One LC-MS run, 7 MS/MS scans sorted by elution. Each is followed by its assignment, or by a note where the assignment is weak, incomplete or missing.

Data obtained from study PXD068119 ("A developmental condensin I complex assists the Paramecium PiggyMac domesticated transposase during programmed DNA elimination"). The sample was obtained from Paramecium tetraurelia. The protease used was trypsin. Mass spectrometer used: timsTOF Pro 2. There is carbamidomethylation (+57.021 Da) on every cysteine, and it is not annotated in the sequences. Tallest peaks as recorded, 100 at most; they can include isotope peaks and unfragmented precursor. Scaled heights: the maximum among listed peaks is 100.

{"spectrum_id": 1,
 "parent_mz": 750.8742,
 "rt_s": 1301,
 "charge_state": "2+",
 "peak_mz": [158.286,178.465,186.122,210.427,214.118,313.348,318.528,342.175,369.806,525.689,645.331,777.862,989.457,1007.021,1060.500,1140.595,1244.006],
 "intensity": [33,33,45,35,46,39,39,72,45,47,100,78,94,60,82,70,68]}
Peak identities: 645.33 = y6; 989.46 = y10; 1060.50 = y11; 214.12 = b2; 342.18 = b3; 186.12 = a2
Call: NVQVAADSAPGSQTR [0.90]
Cleavages seen: 5 of 14; Measured neutral mass: 1499.734 Da

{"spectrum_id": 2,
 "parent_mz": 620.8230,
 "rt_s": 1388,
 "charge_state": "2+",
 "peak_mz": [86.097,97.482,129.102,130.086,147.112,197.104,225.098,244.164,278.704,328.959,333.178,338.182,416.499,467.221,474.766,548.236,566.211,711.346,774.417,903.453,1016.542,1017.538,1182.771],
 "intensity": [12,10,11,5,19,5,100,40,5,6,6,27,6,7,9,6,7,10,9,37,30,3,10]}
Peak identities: 147.11 = y1; 244.16 = y2; 774.42 = y7; 903.45 = y8; 1016.54 = y9; 225.10 = b2; 338.18 = b3; 467.22 = b4; 711.35 = b6; 129.10 = y1-H2O; 130.09 = y1-NH3; 197.10 = a2; 86.10 = imm. L/I; 1017.54 = y9 13C
Call: SHIEMLASQPK [0.99]
Cleavages seen: 6 of 10; Measured neutral mass: 1239.631 Da

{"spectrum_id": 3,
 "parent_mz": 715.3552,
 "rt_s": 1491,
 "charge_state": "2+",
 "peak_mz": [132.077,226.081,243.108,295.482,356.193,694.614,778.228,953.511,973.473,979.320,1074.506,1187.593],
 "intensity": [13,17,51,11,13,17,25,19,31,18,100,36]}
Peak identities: 973.47 = y8; 1074.51 = y9; 1187.59 = y10; 243.11 = b2; 356.19 = b3; 226.08 = b2-NH3
Call: NQITNQQADELR [0.90]
Cleavages seen: 3 of 11; Measured neutral mass: 1428.696 Da

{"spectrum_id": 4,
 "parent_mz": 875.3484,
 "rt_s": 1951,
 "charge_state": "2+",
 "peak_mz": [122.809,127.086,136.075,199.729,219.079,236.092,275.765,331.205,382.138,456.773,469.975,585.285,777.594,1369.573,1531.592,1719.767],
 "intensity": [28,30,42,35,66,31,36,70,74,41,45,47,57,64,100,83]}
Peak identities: 331.21 = y3; 1531.59 = y12; 219.08 = b2; 382.14 = b3; 136.08 = imm. Y
Call: M[Oxidation]AYYEDEEEQDVGR [0.60]
Measured neutral mass: 1748.682 Da

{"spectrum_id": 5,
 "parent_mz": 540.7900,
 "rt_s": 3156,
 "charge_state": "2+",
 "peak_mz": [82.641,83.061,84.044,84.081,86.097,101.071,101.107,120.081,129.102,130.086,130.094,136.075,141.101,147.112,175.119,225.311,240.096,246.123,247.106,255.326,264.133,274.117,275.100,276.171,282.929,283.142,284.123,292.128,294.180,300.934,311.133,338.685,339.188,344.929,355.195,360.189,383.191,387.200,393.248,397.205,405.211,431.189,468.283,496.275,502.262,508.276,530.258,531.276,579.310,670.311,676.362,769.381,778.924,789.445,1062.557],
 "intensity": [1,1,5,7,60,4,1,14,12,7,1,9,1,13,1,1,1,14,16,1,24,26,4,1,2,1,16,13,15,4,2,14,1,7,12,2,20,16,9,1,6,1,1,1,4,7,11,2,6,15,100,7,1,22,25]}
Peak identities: 147.11 = y1; 294.18 = y2; 393.25 = y3; 508.28 = y4; 579.31 = y5; 676.36 = y6; 338.69 = y6++; 789.45 = y7; 292.13 = b2; 405.21 = b3; 502.26 = b4; 129.10 = y1-H2O; 130.09 = y1-NH3; 276.17 = y2-H2O; 274.12 = b2-H2O; 275.10 = b2-NH3; 387.20 = b3-H2O; 670.31 = b6-H2O; 769.38 = b7-H2O; 101.07 = a1; 264.13 = a2; 284.12 = int PAD; 383.19 = int PADV; 397.21 = int IPAD; 530.26 = int PADVF; 84.04 = imm. Q-NH3; 84.08 = imm. K-NH3; 86.10 = imm. L/I; 101.11 = imm. K; 120.08 = imm. F; 136.08 = imm. Y; 339.19 = y6++ 13C
Call: QYIPADVFK [0.99]
Cleavages seen: 7 of 8; Measured neutral mass: 1079.565 Da

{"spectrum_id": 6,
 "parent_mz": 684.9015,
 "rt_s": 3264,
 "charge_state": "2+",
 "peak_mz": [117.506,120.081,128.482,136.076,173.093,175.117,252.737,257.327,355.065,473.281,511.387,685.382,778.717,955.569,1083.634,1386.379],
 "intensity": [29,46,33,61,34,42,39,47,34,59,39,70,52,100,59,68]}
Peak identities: 175.12 = y1; 473.28 = y4; 955.57 = y8; 1083.63 = y9; 173.09 = b2
Call: TALQQQLLGLQR [0.90]
Cleavages seen: 5 of 11; Measured neutral mass: 1367.788 Da

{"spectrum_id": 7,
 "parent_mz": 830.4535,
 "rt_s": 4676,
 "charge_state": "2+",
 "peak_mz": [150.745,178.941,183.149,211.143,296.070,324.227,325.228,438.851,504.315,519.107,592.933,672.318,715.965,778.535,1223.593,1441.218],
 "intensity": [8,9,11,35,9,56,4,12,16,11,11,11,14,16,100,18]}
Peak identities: 504.32 = y4; 1223.59 = y10; 211.14 = b2; 324.23 = b3; 183.15 = a2; 325.23 = b3 13C
Call: LPIIPTDENYPIFK [0.90]
Cleavages seen: 4 of 13; Measured neutral mass: 1658.892 Da